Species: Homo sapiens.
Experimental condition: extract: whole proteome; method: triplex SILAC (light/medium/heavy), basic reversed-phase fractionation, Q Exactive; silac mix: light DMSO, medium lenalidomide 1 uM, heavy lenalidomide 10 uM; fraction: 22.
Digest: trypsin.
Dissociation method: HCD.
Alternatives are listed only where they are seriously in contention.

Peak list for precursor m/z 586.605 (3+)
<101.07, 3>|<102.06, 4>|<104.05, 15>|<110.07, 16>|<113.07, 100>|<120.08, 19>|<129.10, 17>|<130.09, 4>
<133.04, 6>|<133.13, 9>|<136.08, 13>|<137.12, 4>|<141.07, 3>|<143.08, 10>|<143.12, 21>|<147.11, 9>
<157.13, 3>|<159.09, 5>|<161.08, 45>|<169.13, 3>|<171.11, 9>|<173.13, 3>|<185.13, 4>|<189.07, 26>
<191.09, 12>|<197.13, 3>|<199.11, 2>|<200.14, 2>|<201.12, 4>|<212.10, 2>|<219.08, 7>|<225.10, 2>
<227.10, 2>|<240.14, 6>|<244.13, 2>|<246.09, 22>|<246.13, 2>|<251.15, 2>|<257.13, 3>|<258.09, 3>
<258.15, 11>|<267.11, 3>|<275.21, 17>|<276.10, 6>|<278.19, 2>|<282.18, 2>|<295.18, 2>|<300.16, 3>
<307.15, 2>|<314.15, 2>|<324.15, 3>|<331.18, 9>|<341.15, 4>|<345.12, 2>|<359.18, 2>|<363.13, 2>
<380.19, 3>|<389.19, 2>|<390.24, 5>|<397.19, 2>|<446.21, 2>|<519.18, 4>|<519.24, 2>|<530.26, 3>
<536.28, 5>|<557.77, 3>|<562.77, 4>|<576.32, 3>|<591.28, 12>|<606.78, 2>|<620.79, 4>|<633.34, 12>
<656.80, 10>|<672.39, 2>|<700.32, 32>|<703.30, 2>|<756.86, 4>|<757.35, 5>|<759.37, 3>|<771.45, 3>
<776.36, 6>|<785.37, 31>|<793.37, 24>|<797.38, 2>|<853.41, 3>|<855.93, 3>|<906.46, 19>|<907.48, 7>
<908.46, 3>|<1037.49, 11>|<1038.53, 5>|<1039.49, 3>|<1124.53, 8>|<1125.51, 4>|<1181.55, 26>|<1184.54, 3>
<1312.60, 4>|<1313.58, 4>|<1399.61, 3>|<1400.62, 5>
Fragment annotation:
ion	m/z
imm(M)	104.05
y1-H2O	129.10
y1-NH3	130.09
imm(C(cam))	133.04
internal-GL-CO	143.12
y1	147.11
imm(W)	159.09
a2	161.08
internal-GL	171.11
internal-LS-CO	173.13
b2	189.07
internal-SM-CO	191.09
internal-LS	201.12
internal-SM	219.08
internal-GLS-H2O	240.14
internal-DK	244.13
b3	246.09
internal-SMG-H2O	258.09
internal-GLS	258.15
y2	275.21
internal-SMG	276.10
a4	331.18
b4	359.18
internal-SMGS	363.13
internal-MGLS	389.19
y3	390.24
y6++	397.19
b5	446.21
y9++	562.77
y4	576.32
y10++	591.28
y5	633.34
y11++	656.80
y12++	700.32
b8-H2O	703.30
y13++	756.86
y14++	785.37
y6	793.37
y7	906.46
y8	1037.49
y9	1124.53
y10	1181.55
y11	1312.60
y12	1399.61
y12 iso1	1400.62
Top hit: GMGLSMGSMIC[Carbamidomethyl]GWDKK
Probability: 99%
Other candidates: n/a
Molecular formula: C73H120N20O22S4
Calculated monoisotopic mass: 1756.7769 Da
From protein: Proteasome subunit beta type-8 (PSMB8, P28062)
Location: 164-179
Protein's organism: Homo sapiens
Order taken from the database: G1-M2